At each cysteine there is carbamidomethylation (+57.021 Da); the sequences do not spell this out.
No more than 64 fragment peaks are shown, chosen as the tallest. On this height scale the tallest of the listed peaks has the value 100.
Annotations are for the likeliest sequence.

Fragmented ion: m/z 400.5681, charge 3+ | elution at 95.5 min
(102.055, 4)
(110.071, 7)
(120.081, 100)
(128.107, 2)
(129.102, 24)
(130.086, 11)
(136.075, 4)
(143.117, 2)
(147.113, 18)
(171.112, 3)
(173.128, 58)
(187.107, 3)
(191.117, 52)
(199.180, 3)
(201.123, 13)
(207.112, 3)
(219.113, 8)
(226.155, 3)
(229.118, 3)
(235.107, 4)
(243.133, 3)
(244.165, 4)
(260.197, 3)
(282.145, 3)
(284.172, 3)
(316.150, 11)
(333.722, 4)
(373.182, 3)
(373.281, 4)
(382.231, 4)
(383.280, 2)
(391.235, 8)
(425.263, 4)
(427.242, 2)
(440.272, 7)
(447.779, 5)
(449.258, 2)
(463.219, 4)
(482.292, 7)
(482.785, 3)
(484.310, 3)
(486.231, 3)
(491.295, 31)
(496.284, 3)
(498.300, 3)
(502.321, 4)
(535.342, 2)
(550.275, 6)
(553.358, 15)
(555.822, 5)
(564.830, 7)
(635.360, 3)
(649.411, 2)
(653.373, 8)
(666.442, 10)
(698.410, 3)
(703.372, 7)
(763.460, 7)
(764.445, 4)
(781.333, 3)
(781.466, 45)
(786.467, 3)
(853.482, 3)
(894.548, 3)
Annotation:
* 147.113 = y1 +K
* 284.172 = y2 +H
* 440.272 = y3 +R
* 553.358 = y4 +I
* 666.442 = y5 +I
* 333.722 = y5(2+)
* 781.466 = y6 +D
* 391.235 = y6(2+)
* 894.548 = y7 +I
* 447.779 = y7(2+)
* 491.295 = y8(2+) +S
* 564.830 = y9(2+) +F
* 219.113 = b2 +AF
* 129.102 = y1-H2O
* 130.086 = y1-NH3
* 535.342 = y4-H2O
* 649.411 = y5-NH3
* 763.460 = y6-H2O
* 764.445 = y6-NH3
* 382.231 = y6-H2O(2+)
* 482.292 = y8-H2O(2+)
* 482.785 = y8-NH3(2+)
* 555.822 = y9-H2O(2+)
* 191.117 = a2
* 173.128 = int(SI-CO)
* 201.123 = int(SI)
* 207.112 = int(FS-CO)
* 229.118 = int(ID)
* 235.107 = int(FS)
* 316.150 = int(SID)
* 463.219 = int(FSID)
* 498.300 = int(DIIR)
* 110.071 = imm H
* 120.081 = imm F
Proposed peptide: AFSIDIIRHK (prob. 0.99)
Molecular formula: C55H90N16O14; Protein match: Microtubule-actin cross-linking factor 1, isoforms 6/7 (MACF1, O94854); Precursor neutral mass: 1198.682 Da; Stretches of unproven order: none

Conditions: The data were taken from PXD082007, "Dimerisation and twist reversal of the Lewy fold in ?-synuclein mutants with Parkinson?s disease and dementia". Biological source: Homo sapiens. Experimental condition: material: brain; extract: sarkosyl-insoluble fraction; clinical group: Parkinson's disease; method: label-free LC-MS/MS, Q Exactive Plus. Protease for the digest: trypsin. Fragmentation = HCD.